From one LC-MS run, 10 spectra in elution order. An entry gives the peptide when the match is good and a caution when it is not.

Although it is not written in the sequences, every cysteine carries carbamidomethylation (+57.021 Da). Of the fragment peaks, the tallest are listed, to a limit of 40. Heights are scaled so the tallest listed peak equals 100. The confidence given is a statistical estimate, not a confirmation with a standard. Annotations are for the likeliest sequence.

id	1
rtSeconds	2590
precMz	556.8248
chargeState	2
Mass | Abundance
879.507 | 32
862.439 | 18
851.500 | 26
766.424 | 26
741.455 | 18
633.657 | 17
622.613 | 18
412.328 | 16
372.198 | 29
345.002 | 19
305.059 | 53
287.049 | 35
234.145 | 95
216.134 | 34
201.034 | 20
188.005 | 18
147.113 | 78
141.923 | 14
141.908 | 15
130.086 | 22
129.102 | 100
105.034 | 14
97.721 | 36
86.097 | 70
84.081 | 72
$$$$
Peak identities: 147.113 = y1 +K, 234.145 = y2 +S, 741.455 = y7, 372.198 = b3 +TNR, 766.424 = b7, 879.507 = b8 +L, 129.102 = y1-H2O, 130.086 = y1-NH3, 216.134 = y2-H2O, 84.081 = imm. K-NH3, 86.097 = imm. L/I
Rank 1: TNRPPLSLSK, 90%
PTMs: none
Elemental formula: C48H85N15O15
Source protein: Large ribosomal subunit protein uL15/eL18 domain-containing protein (CHLRE_12g512600v5, A8IKZ2)
Species: Chlamydomonas reinhardtii

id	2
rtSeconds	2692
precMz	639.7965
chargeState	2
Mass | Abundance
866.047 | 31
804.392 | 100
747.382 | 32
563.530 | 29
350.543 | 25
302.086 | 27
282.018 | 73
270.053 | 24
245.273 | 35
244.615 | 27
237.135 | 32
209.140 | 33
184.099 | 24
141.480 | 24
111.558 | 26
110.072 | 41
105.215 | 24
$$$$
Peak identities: 747.382 = y9, 804.392 = y10 +G
Rank 1: GSCGIGGGIGGGSSR, 60%

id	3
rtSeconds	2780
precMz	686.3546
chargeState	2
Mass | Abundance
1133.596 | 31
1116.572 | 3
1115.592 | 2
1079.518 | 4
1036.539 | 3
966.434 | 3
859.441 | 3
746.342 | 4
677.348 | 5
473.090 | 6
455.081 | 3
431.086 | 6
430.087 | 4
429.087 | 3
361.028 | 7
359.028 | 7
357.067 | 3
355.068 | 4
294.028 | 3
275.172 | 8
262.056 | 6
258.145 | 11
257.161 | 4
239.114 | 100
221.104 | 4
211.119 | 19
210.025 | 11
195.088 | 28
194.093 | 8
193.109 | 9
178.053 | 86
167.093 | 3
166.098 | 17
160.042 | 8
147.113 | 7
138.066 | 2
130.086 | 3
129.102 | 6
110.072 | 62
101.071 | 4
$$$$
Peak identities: 147.113 = y1 +K, 275.172 = y2 +Q, 1036.539 = y9, 1133.596 = y10 +P, 239.114 = b2 +HT, 129.102 = y1-H2O, 130.086 = y1-NH3, 257.161 = y2-H2O, 258.145 = y2-NH3, 1115.592 = y10-H2O, 1116.572 = y10-NH3, 221.104 = b2-H2O, 1079.518 = b10-H2O, 211.119 = a2, 677.348 = prec-H2O^2, 101.071 = imm. Q, 110.072 = imm. H
Rank 1: HTPGTFTNQIQK, 90%
PTMs: none
Elemental formula: C60H94N18O19
Source protein: Small ribosomal subunit protein uS2 (CHLREDRAFT_126059, A8IB25)
Species: Chlamydomonas reinhardtii

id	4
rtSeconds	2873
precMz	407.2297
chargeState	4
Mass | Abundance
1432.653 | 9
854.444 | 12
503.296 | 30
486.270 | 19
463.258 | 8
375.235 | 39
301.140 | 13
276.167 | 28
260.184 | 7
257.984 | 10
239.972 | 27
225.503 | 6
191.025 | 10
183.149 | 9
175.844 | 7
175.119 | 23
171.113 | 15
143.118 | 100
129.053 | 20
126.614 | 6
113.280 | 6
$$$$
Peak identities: 175.119 = y1 +R, 276.167 = y2 +T, 375.235 = y3 +V, 503.296 = y4 +Q, 171.113 = b2 +AV, 486.270 = y4-NH3, 143.118 = a2
Rank 1: AVPIRKDDEVQVTR, 90%
PTMs: none
Elemental formula: C69H120N22O23
Source protein: Uncharacterized protein (CHLRE_01g040000v5, A8HMG7)
Species: Chlamydomonas reinhardtii

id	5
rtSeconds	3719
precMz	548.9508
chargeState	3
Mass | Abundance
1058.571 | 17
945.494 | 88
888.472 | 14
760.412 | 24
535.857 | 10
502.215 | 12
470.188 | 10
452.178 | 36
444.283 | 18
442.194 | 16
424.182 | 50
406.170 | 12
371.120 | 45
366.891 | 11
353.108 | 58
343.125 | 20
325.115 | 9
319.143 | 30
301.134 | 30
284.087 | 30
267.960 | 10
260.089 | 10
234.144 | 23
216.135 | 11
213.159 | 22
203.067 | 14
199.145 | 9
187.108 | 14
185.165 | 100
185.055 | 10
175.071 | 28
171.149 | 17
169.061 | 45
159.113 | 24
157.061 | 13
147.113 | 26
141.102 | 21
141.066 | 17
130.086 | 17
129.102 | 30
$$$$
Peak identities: 147.113 = y1 +K, 234.144 = y2 +S, 444.283 = y4 +PL, 760.412 = y6 +CR, 888.472 = y7 +Q, 945.494 = y8 +G, 1058.571 = y9 +I, 129.102 = y1-H2O, 130.086 = y1-NH3, 216.135 = y2-H2O, 169.061 = b2-H2O, 284.087 = b3-H2O, 371.120 = b4-H2O, 470.188 = b5-H2O, 260.089 = internal GDS, 502.215 = internal GQCR
Rank 1: EGDSVVIGQCRPLSK, 99%
PTMs: only the fixed ones
Elemental formula: C68H117N21O24S
Source protein: Small ribosomal subunit protein uS17 N-terminal domain-containing protein (CHLRE_12g514500v5, A8JHC3)
Species: Chlamydomonas reinhardtii

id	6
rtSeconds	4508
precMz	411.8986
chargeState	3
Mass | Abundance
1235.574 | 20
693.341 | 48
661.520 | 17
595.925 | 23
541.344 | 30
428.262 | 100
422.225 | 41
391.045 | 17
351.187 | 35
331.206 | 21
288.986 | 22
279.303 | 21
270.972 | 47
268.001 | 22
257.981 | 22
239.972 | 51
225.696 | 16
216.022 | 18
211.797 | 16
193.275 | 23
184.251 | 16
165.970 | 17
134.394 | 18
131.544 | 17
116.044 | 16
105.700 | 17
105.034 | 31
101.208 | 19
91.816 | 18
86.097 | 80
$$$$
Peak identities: 331.206 = y3 +GVR, 428.262 = y4 +P, 541.344 = y5 +I, 351.187 = b3 +RGH, 422.225 = b4 +A, 693.341 = b7 +VGD, 86.097 = imm. L/I
Rank 1: RGHAVGDIPGVR, 90%
PTMs: none
Elemental formula: C52H88N20O15
Source protein: Uncharacterized protein (CHLRE_12g504200v5, A8IJQ4)
Species: Chlamydomonas reinhardtii

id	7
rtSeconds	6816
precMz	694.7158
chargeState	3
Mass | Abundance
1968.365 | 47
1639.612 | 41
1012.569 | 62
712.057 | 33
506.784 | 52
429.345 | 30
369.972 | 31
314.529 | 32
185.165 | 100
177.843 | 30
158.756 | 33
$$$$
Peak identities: 1012.569 = y9, 506.784 = y9^2, 185.165 = a2
Rank 1: VLSSDIDLLNPPAELEKTK, 60%

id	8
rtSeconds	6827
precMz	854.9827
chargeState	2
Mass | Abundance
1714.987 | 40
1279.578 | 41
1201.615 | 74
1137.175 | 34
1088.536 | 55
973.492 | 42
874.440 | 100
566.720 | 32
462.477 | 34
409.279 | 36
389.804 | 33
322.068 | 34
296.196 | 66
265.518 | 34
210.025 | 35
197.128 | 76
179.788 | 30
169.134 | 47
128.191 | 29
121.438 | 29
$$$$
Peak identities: 874.440 = y8, 973.492 = y9 +V, 1088.536 = y10 +D, 1201.615 = y11 +I, 409.279 = b4, 296.196 = internal PVV
Rank 1: VLPVVIDVGTNNEALR, 90%
PTMs: none
Elemental formula: C75H129N21O24
Source protein: Malic enzyme (CHLRE_06g268750v5, A0A2K3DN65)
Species: Chlamydomonas reinhardtii

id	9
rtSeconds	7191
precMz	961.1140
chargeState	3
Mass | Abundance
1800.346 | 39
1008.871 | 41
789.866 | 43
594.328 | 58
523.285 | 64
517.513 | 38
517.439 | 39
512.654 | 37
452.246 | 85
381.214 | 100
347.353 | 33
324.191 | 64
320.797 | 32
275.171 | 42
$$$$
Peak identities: 275.171 = y2 +KQ, 324.191 = b3 +[-17.0265]-QLV, 381.214 = b4 +G, 452.246 = b5 +A, 523.285 = b6 +A, 594.328 = b7 +A
Rank 1: [-17.0265]-QLVGAAAAAEAAAADGSGGGGGGGGAGETQGQAKQ, 60%

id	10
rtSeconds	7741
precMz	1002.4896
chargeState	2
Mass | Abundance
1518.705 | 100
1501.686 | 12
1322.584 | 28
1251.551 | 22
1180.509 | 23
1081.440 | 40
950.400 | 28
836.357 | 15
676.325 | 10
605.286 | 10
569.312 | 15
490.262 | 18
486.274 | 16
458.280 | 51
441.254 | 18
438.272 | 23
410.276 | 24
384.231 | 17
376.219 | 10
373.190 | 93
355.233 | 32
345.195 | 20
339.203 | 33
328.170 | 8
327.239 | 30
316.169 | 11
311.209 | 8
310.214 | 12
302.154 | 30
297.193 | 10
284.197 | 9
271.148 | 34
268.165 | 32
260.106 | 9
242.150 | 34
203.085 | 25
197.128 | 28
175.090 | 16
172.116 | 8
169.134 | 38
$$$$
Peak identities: 376.219 = y4, 490.262 = y5 +N, 605.286 = y6 +D, 676.325 = y7 +A, 836.357 = y8 +C, 950.400 = y9 +N, 1081.440 = y10 +M, 1180.509 = y11 +V, 1251.551 = y12 +A, 1322.584 = y13 +A, 1518.705 = y15 +PV, 203.085 = b2 +MA, 316.169 = b3 +L, 373.190 = b4 +G, 486.274 = b5 +L, 1501.686 = y15-NH3, 175.090 = a2, 345.195 = a4, 458.280 = a5, 169.134 = internal PV-CO, 197.128 = internal PV, 242.150 = internal ALG, 268.165 = internal GLP, 284.197 = internal LGL, 302.154 = internal AVM, 310.214 = internal LPV, 339.203 = internal PVAA, 355.233 = internal ALGL, 438.272 = internal PVAAV, 569.312 = internal PVAAVM
Rank 1: MALGLPVAAVMNCADNTGAK, 99%
PTMs: only the fixed ones
Elemental formula: C83H142N24O27S3
Source protein: Uncharacterized protein (CHLRE_04g211800v5, A8J9W0)
Species: Chlamydomonas reinhardtii

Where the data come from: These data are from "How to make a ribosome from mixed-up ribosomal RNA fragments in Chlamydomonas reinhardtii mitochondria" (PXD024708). The sample derives from Chlamydomonas reinhardtii. The study characterises the mitochondrial ribosome of the green alga Chlamydomonas reinhardtii by biochemistry, cryo-EM, cryo-ET and amiRNA knockdowns. Mitoribosomes were isolated from purified mitochondria by sucrose density gradients, and gradient fractions were analysed by nanoLC-MS/MS to identify their protein composition. Only one run is deposited here. Digestion was done with trypsin. The instrument used was Q Exactive.